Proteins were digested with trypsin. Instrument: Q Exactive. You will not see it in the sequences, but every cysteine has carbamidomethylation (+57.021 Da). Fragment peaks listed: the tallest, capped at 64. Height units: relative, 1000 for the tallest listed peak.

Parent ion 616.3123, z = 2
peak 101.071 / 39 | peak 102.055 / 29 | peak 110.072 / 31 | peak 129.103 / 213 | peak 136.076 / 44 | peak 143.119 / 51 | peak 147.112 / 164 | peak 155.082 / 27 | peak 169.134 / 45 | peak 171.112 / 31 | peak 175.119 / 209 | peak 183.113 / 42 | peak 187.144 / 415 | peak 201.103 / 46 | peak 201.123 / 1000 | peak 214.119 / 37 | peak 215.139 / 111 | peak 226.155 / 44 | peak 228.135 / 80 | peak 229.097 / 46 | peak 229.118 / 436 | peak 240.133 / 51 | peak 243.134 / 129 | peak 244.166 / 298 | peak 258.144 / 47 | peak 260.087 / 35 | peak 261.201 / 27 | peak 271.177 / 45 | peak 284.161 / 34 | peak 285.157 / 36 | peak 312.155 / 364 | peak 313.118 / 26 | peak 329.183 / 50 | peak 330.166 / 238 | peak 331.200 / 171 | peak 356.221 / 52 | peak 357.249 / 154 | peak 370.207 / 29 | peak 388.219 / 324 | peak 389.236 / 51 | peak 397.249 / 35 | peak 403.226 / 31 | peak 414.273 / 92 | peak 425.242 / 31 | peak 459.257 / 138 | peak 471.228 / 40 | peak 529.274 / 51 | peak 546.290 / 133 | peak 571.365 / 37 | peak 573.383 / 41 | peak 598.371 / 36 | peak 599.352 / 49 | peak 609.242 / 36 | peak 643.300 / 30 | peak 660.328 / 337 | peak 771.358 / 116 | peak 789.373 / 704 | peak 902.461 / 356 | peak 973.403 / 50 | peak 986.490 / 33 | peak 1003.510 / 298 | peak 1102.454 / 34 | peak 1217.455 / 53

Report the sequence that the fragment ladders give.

Since the precursor at m/z 616.3123 has charge 2+, its neutral mass is 1230.610 Da.

The y ions, taken from the C-terminus, build up from water plus a proton (19.018):
y1 147.112: +128.094 = K
y3 331.200: +184.088 = a gap, perhaps P + S
y4 388.219: +57.019 = G
y5 459.257: +71.038 = A
y6 546.290: +87.033 = S
y7 660.328: +114.038 = N
y8 789.373: +129.045 = E
y9 902.461: +113.088 = L/I
y10 1003.510: +101.049 = T
From the last y ion up to MH+: 228.11 = a gap, perhaps D + L/I, or E + V, or M + P

b series, read from the N-terminus, starting from a proton (1.007):
b2 229.118: +228.111 = a gap, perhaps D + L/I, or E + V, or M + P
b3 330.166: +101.048 = T

So far the sequence reads (228.111 Da)TLENSAG(184.088 Da)K, with masses in place of the unread parts. I and L are not distinguished.

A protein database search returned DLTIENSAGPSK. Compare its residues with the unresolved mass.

DL weighs 228.111, for the gap of 228.111.
PS weighs 184.085, for the gap of 184.088.
Its calculated mass is 1230.609 Da, and the precursor gives 1230.610.

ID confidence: fairly confident, 95%
Assignments:
102.055  imm. E
129.103  y(1)-H2O
147.112  y(1)
155.082  internal GP
187.144  internal LT-CO
201.123  a(2)
215.139  internal LT
229.118  b(2)
243.134  internal IE
312.155  b(3)-H2O
330.166  b(3)
331.200  y(3)
370.207  y(4)-H2O
388.219  y(4)
425.242  b(4)-H2O
459.257  y(5)
546.290  y(6)
643.300  y(7)-NH3
660.328  y(7)
771.358  y(8)-H2O
789.373  y(8)
902.461  y(9)
986.490  y(10)-NH3
1003.510  y(10)